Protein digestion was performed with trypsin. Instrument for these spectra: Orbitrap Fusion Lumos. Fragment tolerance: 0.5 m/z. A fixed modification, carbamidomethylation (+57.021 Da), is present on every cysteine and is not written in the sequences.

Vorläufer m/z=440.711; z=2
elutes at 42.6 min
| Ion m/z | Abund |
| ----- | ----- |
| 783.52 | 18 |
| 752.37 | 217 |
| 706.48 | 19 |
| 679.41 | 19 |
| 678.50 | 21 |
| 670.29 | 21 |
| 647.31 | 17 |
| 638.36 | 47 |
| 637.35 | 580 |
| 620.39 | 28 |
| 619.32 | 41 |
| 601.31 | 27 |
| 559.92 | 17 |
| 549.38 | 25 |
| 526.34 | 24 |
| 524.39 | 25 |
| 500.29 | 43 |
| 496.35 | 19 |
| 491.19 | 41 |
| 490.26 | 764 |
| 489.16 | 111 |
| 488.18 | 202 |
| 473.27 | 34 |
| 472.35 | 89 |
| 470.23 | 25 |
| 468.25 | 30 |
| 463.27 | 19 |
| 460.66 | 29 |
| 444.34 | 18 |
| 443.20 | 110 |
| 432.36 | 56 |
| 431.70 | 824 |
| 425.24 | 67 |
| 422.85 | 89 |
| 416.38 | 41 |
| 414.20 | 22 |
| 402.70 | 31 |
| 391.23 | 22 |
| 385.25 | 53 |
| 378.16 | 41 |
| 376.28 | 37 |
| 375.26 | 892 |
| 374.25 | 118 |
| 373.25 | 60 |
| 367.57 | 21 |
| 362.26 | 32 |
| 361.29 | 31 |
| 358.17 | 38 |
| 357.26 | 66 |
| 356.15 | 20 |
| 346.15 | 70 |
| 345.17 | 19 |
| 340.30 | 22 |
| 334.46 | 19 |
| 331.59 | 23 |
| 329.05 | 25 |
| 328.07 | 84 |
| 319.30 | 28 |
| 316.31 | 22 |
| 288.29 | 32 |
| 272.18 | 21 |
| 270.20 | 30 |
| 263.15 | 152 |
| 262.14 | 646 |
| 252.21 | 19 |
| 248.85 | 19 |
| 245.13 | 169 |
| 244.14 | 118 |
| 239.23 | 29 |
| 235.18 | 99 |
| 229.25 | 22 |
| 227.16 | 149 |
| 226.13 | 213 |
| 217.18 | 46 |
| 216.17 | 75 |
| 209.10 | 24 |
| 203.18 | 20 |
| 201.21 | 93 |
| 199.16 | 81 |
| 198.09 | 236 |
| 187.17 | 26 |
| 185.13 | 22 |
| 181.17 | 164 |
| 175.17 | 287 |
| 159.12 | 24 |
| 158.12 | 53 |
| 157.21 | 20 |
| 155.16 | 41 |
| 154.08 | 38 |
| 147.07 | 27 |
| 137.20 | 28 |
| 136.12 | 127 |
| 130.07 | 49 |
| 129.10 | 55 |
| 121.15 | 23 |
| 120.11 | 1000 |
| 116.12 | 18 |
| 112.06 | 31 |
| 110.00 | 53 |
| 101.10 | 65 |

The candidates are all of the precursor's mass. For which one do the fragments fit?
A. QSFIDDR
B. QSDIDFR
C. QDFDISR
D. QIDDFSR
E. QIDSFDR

C

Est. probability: 99%
What each peak is: {"y1": 175.17, "y2": 262.14, "y3": 375.26, "y4": 490.26, "y5": 637.35, "y6": 752.37, "b2": 244.14, "b3": 391.23, "y1-NH3": 158.12, "y2-NH3": 245.13, "y3-H2O": 357.26, "y4-H2O": 472.35, "b2-H2O": 226.13, "b3-H2O": 373.25, "b3-NH3": 374.25, "b4-H2O": 488.18, "b5-H2O": 601.31, "a1": 101.10, "a2": 216.17, "precursor-H2O++": 431.70, "F immonium": 120.11, "y3 isotope": 376.28, "y4 isotope": 491.19, "y5 isotope": 638.36}